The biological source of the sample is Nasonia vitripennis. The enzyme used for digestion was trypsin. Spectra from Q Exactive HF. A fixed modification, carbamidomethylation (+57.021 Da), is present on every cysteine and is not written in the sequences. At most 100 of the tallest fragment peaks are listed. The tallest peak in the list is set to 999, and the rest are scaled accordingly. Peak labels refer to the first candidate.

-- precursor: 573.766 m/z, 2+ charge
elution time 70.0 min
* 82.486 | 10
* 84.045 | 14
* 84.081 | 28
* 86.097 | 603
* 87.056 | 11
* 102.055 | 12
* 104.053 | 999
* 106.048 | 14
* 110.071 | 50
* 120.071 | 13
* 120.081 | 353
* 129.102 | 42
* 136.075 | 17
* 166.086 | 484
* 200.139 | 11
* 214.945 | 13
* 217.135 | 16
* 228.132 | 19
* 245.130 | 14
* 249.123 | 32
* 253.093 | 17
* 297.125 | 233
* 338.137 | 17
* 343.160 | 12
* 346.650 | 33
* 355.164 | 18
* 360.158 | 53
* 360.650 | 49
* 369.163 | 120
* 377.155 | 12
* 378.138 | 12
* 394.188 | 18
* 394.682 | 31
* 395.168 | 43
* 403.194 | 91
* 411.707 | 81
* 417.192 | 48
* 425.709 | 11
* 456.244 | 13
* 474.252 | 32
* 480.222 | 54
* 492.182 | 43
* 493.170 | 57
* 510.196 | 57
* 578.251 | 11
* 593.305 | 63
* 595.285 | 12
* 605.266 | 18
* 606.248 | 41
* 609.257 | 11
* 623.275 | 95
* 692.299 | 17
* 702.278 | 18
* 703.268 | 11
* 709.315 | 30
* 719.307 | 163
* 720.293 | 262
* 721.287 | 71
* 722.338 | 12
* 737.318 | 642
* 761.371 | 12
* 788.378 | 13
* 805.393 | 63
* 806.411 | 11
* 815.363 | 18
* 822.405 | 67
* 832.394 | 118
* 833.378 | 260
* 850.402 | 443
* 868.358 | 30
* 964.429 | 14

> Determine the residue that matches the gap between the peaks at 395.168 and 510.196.
The spacing of 115.028 matches aspartate (D), whose residue mass is 115.027.

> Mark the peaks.
166.086 = y(1); 297.125 = y(2); 395.168 = b(3); 510.196 = b(4); 623.275 = b(5); 737.318 = b(6); 369.163 = b(6)^2; 850.402 = b(7); 425.709 = b(7)^2; 377.155 = b(3)-18; 378.138 = b(3)-17; 492.182 = b(4)-18; 493.170 = b(4)-17; 605.266 = b(5)-18; 606.248 = b(5)-17; 719.307 = b(6)-18; 720.293 = b(6)-17; 360.158 = b(6)-18^2; 360.650 = b(6)-17^2; 832.394 = b(7)-18; 833.378 = b(7)-17; 417.192 = b(7)-17^2; 595.285 = a(5); 822.405 = a(7); 200.139 = internal LN-28; 217.135 = internal IM-28; 228.132 = internal LN; 245.130 = internal IM; 253.093 = internal HD; 343.160 = internal DLN; 456.244 = internal DLNI; 480.222 = internal HDLN; 84.045 = Imm-E-18; 86.097 = Imm-L/I; 87.056 = Imm-N; 102.055 = Imm-E; 104.053 = Imm-M; 110.071 = Imm-H; 120.081 = Imm-F

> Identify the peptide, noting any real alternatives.
QEHDLNIMF, probability 99%

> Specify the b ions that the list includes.
b3, b4, b5, b6 and b7.